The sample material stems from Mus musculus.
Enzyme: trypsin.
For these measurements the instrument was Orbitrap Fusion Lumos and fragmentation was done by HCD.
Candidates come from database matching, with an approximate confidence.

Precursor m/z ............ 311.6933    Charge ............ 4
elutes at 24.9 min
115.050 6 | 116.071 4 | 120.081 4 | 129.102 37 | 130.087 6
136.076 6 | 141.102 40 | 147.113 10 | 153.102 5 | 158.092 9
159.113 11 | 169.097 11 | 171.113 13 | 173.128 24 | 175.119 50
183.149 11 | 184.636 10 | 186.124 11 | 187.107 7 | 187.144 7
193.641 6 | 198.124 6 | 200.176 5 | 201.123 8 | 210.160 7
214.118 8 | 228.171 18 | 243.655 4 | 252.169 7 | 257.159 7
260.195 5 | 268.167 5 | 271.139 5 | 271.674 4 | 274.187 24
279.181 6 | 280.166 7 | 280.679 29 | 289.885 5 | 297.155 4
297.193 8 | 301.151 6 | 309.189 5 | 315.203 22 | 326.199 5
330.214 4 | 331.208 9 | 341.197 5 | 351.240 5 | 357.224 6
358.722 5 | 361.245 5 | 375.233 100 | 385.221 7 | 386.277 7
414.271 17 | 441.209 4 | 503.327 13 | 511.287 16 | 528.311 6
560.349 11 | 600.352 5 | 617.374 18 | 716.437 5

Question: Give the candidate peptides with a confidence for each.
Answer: KVSVNVK(gg)TVR
Est. probability: 99%
Other candidates: -

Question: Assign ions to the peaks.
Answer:
- 175.119: y1
- 274.187: y2
- 375.233: y3
- 617.374: y4
- 309.189: y4^2
- 716.437: y5
- 358.722: y5^2
- 228.171: b2
- 315.203: b3
- 414.271: b4
- 528.311: b5
- 357.224: b9^3
- 158.092: y1-NH3
- 257.159: y2-NH3
- 600.352: y4-NH3
- 210.160: b2-H2O
- 297.193: b3-H2O
- 511.287: b5-NH3
- 200.176: a2
- 386.277: a4
- 159.113: int VS-CO
- 169.097: int VS-H2O
- 173.128: int TV-CO
- 186.124: int VN-CO
- 187.107: int VS
- 201.123: int TV
- 214.118: int VN
- 301.151: int SVN

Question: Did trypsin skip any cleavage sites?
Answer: Missed cleavages: 1; C-terminal to K1.